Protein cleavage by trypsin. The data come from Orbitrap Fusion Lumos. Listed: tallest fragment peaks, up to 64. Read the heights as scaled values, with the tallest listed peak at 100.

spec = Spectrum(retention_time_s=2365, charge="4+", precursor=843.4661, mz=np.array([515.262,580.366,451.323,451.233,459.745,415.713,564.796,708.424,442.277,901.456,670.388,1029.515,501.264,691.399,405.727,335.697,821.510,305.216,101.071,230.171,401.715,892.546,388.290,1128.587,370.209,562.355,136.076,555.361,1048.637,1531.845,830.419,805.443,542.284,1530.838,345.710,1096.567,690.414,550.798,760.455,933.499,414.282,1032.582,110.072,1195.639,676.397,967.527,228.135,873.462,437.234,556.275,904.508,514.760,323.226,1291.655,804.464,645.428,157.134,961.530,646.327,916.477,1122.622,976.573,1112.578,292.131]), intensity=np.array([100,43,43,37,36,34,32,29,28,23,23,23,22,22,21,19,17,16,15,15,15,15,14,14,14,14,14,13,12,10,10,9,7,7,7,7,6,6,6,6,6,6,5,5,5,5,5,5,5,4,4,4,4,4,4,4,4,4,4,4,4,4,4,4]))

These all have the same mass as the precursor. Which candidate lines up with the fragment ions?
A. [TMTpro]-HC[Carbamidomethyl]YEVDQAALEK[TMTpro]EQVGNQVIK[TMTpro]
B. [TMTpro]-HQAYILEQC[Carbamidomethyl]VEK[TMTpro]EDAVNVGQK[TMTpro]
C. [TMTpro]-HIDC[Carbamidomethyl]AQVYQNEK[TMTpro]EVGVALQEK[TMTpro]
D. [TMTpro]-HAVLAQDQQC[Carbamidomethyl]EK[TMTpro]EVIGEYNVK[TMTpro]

It is C, [TMTpro]-HIDC[Carbamidomethyl]AQVYQNEK[TMTpro]EVGVALQEK[TMTpro]. Matched b and y ions by option: 2 for A, 2 for B, 22 for C and 2 for D.

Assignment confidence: very high
Ions assigned: {"immonium Q": 101.071, "immonium H": 110.072, "immonium Y": 136.076, "QV internal": 228.135, "YQ internal": 292.131, "intact tag": 305.216, "b3 2+": 335.697, "y3-H2O 2+": 345.710, "a1": 414.282, "b4 2+": 415.713, "b1": 442.277, "b5 2+": 451.233, "y1": 451.323, "b6 2+": 515.262, "b2": 555.361, "y2-H2O": 562.355, "b7 2+": 564.796, "y2": 580.366, "b8 2+": 646.327, "b3": 670.388, "NEK[TMTpro] internal": 676.397, "y3-H2O": 690.414, "y3-NH3": 691.399, "y3": 708.424, "NEK[TMTpro]E internal": 805.443, "y4": 821.510, "b4": 830.419, "a5": 873.462, "y5": 892.546, "b5": 901.456, "y12 2+": 976.573, "b6": 1029.515, "y7": 1048.637, "b13 2+": 1112.578, "b7": 1128.587, "b8": 1291.655}